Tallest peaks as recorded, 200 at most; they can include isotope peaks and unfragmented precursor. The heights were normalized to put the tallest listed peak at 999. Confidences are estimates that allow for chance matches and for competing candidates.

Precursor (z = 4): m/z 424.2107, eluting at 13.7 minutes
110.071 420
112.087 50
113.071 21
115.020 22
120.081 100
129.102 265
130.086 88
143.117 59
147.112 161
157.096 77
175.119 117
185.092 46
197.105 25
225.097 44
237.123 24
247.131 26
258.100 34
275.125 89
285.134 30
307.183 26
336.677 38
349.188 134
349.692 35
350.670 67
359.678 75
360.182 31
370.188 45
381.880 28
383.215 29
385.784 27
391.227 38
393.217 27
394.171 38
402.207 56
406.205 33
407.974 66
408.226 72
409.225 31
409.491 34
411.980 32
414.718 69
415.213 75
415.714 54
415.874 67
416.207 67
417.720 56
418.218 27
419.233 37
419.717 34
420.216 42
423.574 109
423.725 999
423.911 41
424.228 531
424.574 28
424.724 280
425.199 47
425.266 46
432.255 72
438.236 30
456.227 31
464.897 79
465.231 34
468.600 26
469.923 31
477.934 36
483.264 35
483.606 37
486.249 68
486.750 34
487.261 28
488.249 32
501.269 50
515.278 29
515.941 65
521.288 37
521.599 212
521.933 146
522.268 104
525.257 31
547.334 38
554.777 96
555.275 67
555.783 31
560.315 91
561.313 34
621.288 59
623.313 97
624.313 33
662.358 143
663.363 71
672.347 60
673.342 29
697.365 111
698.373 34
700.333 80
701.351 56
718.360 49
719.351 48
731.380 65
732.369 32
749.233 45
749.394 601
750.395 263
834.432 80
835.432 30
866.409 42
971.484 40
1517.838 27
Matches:
1) MGLFHHHHHQGLSR: almost certain
PTMs: none
Formula: C74H108N28O17S
Mass error: -1.8 ppm
Bond coverage: 10 of 13
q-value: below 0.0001
Protein match: Rab11 family-interacting protein 5 (Rab11fip5, Q8R361)
Species: Mus musculus
Observed mass: 1692.814 Da
Residues whose order the peaks leave open: G2-L3, G11-S13
Ions assigned: 110.071 imm. H, 112.087 imm. R-NH3, 120.081 imm. F, 175.119 y1, 349.188 y6(2+), 349.692 y6(2+) isotope, 370.188 y9(3+), 415.874 y10(3+), 416.207 y10(3+) isotope, 417.720 y7(2+), 418.218 y7(2+) isotope, 432.255 y4, 464.897 y11(3+), 465.231 y11(3+) isotope, 486.249 y8(2+), 486.750 y8(2+) isotope, 521.599 y13(3+), 521.933 y13(3+) isotope, 522.268 y13(3+) 2nd isotope, 554.777 y9(2+), 555.275 y9(2+) isotope, 560.315 y5, 561.313 y5 isotope, 623.313 y10(2+), 834.432 y7, 835.432 y7 isotope, 971.484 y8

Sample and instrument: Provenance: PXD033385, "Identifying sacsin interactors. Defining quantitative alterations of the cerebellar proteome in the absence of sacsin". The study's record names Homo sapiens and Mus musculus. Conditions of this sample: strain: C57BL/6; material: cerebellum; genotype: wild type; extract: whole tissue lysate (8 M urea); method: Orbitrap Exploris 480. Proteins were proteolysed with trypsin. Note that fragmentation was by HCD.